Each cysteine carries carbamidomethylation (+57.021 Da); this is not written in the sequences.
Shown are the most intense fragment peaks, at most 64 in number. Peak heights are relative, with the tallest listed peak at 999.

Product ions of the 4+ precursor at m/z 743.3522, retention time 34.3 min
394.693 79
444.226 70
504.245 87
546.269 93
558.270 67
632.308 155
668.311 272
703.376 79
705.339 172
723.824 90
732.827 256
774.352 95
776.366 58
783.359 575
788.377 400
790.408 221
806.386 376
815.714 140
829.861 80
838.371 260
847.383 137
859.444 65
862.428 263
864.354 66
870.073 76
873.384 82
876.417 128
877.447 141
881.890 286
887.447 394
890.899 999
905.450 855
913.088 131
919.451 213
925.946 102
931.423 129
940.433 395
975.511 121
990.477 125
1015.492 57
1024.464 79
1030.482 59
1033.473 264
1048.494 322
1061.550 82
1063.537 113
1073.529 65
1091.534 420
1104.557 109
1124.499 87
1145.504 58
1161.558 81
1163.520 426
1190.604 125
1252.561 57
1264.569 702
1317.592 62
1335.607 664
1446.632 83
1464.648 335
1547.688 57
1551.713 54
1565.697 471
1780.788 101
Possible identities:
1. HLYSGFTVWVSQTEATDEESAKEEAR 0.99
Chemical formula: C129H192N34O47; Calculated mass: 2969.3679 Da; Error: +4.0 ppm; Share of listed intensity explained: 83%; Bond coverage: 17 of 25; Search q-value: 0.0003
Interpreted peaks: 394.693 is b7-H2O++ | 444.226 is b8-H2O++ | 504.245 is y4 | 546.269 is b9++ | 558.270 is b5 | 668.311 is y12++ | 703.376 is y6 | 705.339 is b6 | 723.824 is y13-H2O++ | 732.827 is y13++ | 774.352 is y14-H2O++ | 783.359 is y14++ | 788.377 is b7-H2O | 790.408 is y7 | 806.386 is b7 | 838.371 is y15-H2O++ | 847.383 is y15++ | 881.890 is y16-H2O++ | 887.447 is b8-H2O | 890.899 is y16++ | 905.450 is b8 | 919.451 is y8 | 931.423 is y17-H2O++ | 940.433 is y17++ | 1024.464 is y18-H2O++ | 1030.482 is y9-H2O | 1033.473 is y18++ | 1048.494 is y9 | 1063.537 is a9 | 1073.529 is b9-H2O | 1091.534 is b9 | 1145.504 is y10-H2O | 1163.520 is y10 | 1190.604 is b10 | 1264.569 is y11 | 1317.592 is y12-H2O | 1335.607 is y12 | 1446.632 is y13-H2O | 1464.648 is y13 | 1547.688 is y14-H2O | 1565.697 is y14 | 1780.788 is y16

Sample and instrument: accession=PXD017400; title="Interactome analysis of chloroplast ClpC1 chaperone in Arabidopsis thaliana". Sample source (organism): Arabidopsis thaliana. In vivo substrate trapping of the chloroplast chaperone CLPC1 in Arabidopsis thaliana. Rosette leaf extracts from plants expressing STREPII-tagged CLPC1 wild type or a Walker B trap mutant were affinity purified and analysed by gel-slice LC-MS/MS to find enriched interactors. Recorded for this sample: material: rosette leaf, StrepTactin affinity eluate. Protease: trypsin. The data come from Q Exactive.